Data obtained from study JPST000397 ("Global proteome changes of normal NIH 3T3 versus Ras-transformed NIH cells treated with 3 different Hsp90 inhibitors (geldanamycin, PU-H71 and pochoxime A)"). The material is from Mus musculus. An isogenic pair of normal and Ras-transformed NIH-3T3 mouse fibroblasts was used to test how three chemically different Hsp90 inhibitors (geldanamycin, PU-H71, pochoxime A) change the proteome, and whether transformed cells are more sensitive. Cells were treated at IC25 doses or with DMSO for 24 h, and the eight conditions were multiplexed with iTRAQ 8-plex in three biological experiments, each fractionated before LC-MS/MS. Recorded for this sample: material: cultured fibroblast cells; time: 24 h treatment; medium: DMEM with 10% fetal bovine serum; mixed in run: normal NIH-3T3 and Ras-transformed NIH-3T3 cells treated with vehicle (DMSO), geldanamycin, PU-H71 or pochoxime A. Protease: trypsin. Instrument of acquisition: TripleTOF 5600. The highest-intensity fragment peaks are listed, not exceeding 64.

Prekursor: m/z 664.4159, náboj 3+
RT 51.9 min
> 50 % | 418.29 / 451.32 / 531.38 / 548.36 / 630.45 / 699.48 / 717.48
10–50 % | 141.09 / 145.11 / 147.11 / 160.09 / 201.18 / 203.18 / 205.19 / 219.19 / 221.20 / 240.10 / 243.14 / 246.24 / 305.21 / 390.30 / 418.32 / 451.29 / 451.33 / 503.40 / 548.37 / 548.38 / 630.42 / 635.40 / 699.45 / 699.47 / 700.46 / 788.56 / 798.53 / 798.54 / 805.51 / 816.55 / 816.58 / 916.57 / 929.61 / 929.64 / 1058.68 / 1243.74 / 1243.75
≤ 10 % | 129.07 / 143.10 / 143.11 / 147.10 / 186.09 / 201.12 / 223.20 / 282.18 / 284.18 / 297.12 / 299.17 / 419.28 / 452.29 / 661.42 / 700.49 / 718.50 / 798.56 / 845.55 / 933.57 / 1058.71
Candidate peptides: {"[iTRAQ8plex]-LLVSVLEQGLSPK[iTRAQ8plex]": "99%"}
Monoisotopic mass: 1990.2288 Da | Intensity explained: 46% | Source protein: Chaperone Ric-8A (Ric8a, Q3TIR3) | Location: 49-61 | Protein's organism: Mus musculus | Measured neutral mass: 1990.226 Da | Residues whose order the peaks leave open: none
Fragment annotation: int. QG (186.09), int. LS (201.12), cleaved tag (305.21), a1 (390.30), b1 (418.29), y1 (451.32), b2 (531.38), y2 (548.37), b3 (630.45), y3 (635.40), b4-18 (699.47), b4 (717.48), b5-18 (798.54), y5 (805.51), b5 (816.55), b6 (929.64), y6 (933.57), b7 (1058.68), b9 (1243.75)